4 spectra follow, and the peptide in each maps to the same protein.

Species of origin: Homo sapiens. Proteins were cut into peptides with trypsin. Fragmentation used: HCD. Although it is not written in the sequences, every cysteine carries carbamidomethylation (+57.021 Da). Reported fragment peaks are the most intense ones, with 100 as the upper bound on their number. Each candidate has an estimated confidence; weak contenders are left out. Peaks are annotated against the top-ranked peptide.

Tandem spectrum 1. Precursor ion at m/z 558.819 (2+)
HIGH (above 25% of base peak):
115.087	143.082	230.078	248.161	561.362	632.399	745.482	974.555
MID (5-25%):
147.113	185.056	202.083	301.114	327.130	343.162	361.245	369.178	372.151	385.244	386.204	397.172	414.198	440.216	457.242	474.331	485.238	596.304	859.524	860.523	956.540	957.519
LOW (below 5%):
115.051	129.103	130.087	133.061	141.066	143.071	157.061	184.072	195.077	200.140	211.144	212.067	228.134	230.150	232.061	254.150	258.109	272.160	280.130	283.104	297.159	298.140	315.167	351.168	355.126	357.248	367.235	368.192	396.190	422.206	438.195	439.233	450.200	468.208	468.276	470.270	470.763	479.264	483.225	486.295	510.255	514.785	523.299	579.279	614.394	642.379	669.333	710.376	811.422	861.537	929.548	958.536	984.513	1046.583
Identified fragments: 147.113 = y1 | 248.161 = y2 | 361.245 = y3 | 474.331 = y4 | 561.362 = y5 | 632.399 = y6 | 745.482 = y7 | 859.524 = y8 | 974.555 = y9 | 523.299 = y10++ | 143.082 = b2 | 258.109 = b3 | 372.151 = b4 | 485.238 = b5 | 129.103 = y1-H2O | 130.087 = y1-NH3 | 230.150 = y2-H2O | 614.394 = y6-H2O | 956.540 = y9-H2O | 957.519 = y9-NH3 | 479.264 = y9-NH3++ | 514.785 = y10-NH3++ | 355.126 = b4-NH3 | 468.208 = b5-NH3 | 115.087 = a2 | 457.242 = a5 | 200.140 = NI-CO internal | 202.083 = N[Deamidated]N-CO internal | 228.134 = NI internal | 230.078 = N[Deamidated]N internal | 254.150 = IAS-H2O internal | 272.160 = IAS internal | 301.114 = AN[Deamidated]N internal | 343.162 = N[Deamidated]NI internal | 385.244 = IASL internal | 386.204 = NIAS internal | 414.198 = AN[Deamidated]NI internal
Putative peptide: AAN[Deamidated]NIASLLTK (confident, 98%)

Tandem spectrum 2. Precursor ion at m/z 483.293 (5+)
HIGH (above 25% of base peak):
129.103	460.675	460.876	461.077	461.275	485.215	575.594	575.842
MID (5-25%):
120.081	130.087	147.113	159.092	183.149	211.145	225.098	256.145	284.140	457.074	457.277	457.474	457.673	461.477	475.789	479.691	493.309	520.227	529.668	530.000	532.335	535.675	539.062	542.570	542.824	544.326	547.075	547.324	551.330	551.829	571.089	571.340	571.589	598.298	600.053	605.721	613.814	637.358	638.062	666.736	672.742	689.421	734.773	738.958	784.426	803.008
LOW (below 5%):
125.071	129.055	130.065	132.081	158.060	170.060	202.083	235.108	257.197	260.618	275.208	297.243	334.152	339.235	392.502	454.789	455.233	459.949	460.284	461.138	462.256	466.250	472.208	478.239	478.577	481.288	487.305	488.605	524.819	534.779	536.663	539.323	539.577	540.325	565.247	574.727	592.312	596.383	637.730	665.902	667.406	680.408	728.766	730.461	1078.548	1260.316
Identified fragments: 147.113 = y1 | 275.208 = y2 | 475.789 = y8++ | 532.335 = y9++ | 596.383 = y10++ | 689.421 = y11++ | 459.949 = y11+++ | 738.958 = y12++ | 803.008 = y13++ | 535.675 = y13+++ | 605.721 = y15+++ | 672.742 = y17+++ | 734.773 = y18+++ | 460.675 = y19^5 | 211.145 = b2 | 598.298 = b5 | 129.103 = y1-H2O | 130.087 = y1-NH3 | 257.197 = y2-H2O | 680.408 = y11-H2O++ | 466.250 = b4-H2O | 183.149 = a2 | 479.691 = precursor-H2O^5 | 485.215 = PWSN internal | 120.081 = imm. F | 159.092 = imm. W | 460.284 = y11+++ isotope | 460.876 = y19^5 isotope | 461.077 = y19^5 2nd isotope | 461.275 = y19^5 3rd isotope
Putative peptide: LPWSNPLKVWKINASFKKKK (confident, 99%)

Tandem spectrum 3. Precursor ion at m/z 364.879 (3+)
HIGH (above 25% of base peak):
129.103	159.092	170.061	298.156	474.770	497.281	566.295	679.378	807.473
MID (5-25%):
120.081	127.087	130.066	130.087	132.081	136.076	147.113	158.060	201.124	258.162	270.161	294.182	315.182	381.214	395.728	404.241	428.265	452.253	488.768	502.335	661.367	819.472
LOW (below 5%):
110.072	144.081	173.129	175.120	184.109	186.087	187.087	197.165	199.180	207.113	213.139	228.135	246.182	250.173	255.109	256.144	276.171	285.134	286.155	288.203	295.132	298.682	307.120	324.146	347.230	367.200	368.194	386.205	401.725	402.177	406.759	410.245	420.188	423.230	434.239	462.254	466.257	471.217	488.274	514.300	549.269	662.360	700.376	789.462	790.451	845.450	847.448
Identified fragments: 147.113 = y1 | 294.182 = y2 | 381.214 = y3 | 452.253 = y4 | 566.295 = y5 | 679.378 = y6 | 807.473 = y7 | 404.241 = y7++ | 497.281 = y8++ | 286.155 = b2 | 129.103 = y1-H2O | 130.087 = y1-NH3 | 276.171 = y2-H2O | 434.239 = y4-H2O | 549.269 = y5-NH3 | 661.367 = y6-H2O | 789.462 = y7-H2O | 790.451 = y7-NH3 | 395.728 = y7-NH3++ | 488.274 = y8-H2O++ | 488.768 = y8-NH3++ | 258.162 = a2 | 186.087 = NA internal | 228.135 = IN internal | 315.182 = WK internal | 386.205 = INAS internal | 420.188 = NASF internal | 428.265 = WKI internal | 120.081 = imm. F | 159.092 = imm. W
Putative peptide: VWKINASFK (confident, 99%)

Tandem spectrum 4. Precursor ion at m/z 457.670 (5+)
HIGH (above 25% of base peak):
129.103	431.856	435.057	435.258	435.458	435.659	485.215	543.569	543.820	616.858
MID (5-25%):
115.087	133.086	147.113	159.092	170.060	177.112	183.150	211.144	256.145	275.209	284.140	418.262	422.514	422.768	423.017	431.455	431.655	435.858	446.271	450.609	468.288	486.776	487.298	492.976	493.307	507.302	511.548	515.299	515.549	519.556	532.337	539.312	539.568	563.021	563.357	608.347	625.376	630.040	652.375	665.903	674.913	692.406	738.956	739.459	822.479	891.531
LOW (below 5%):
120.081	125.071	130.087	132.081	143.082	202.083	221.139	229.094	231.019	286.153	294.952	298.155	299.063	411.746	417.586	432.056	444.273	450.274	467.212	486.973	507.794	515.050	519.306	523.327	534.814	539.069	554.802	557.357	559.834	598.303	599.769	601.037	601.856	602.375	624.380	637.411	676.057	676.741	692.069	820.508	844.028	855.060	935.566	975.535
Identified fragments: 147.113 = y1 | 275.209 = y2 | 637.411 = y5 | 822.479 = y7 | 411.746 = y7++ | 935.566 = y8 | 468.288 = y8++ | 532.337 = y9++ | 625.376 = y10++ | 674.913 = y11++ | 450.274 = y11+++ | 738.956 = y12++ | 492.976 = y12+++ | 844.028 = y14++ | 563.021 = y14+++ | 601.037 = y15+++ | 630.040 = y16+++ | 692.069 = y17+++ | 435.057 = y18^5 | 211.144 = b2 | 598.303 = b5 | 129.103 = y1-H2O | 130.087 = y1-NH3 | 523.327 = y9-H2O++ | 616.858 = y10-NH3++ | 665.903 = y11-H2O++ | 183.150 = a2 | 485.215 = PWSN internal | 120.081 = imm. F | 159.092 = imm. W | 435.258 = y18^5 isotope | 435.458 = y18^5 2nd isotope | 435.659 = y18^5 3rd isotope | 450.609 = y11+++ isotope | 493.307 = y12+++ isotope | 563.357 = y14+++ isotope | 739.459 = y12++ isotope
Putative peptide: LPWSNPLKVWKINASFKKK (probable, 90%)

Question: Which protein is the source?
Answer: tRNA (guanine(6)-N(2))-methyltransferase THUMP3 (THUMPD3, Q9BV44).

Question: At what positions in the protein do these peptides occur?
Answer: LPWSNPLKVWKINASFKKK (124-142), LPWSNPLKVWKINASFKKKK (124-143), VWKINASFK (132-140), AANNIASLLTK (359-369).

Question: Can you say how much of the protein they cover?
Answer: They cover 31 of 507 residues (6%).